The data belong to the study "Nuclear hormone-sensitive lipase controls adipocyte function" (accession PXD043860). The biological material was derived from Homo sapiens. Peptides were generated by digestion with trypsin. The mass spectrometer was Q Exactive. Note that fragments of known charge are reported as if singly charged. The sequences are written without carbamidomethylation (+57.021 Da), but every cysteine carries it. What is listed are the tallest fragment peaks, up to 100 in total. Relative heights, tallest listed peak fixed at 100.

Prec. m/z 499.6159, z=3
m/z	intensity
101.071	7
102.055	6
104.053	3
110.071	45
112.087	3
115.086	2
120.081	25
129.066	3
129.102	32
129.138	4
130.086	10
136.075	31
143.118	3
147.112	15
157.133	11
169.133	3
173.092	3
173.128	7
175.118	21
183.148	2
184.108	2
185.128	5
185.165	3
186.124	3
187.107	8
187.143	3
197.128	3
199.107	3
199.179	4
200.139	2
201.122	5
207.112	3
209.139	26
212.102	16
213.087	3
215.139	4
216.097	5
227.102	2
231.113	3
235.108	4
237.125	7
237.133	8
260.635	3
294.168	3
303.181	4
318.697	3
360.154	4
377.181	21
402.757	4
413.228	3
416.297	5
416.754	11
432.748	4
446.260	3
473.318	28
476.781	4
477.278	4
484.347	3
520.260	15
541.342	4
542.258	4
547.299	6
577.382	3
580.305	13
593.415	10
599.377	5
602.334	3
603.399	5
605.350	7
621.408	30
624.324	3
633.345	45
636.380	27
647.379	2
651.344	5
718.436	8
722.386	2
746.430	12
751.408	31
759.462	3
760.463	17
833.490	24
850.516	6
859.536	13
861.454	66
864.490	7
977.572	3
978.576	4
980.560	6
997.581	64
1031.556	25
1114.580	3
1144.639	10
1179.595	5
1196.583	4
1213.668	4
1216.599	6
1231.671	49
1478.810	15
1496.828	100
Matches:
1) HRPELIDYGKLR (very high)
Molecular formula: C67H109N21O18; Theoretical neutral mass: 1495.8259 Da; Explained intensity: 43%; Bonds covered: 8 of 11; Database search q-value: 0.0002; Protein's organism: Homo sapiens; Stretches of unproven order: H1-R2, P3-E4, K10-L11
Peak labels: 102.055 imm(E); 110.071 imm(H); 112.087 imm(R-NH3); 136.075 imm(Y); 175.118 y1; 187.107 b3-H2O(2+); 200.139 y3-NH3(2+); 260.635 b4(2+); 294.168 b2; 318.697 y5(2+); 416.297 y3; 432.748 y7(2+); 473.318 y4; 520.260 b4; 602.334 y10(2+); 605.350 a5; 633.345 b5; 636.380 y5; 718.436 a6; 746.430 b6; 751.408 y6; 861.454 b7; 864.490 y7; 977.572 y8; 1496.828 prec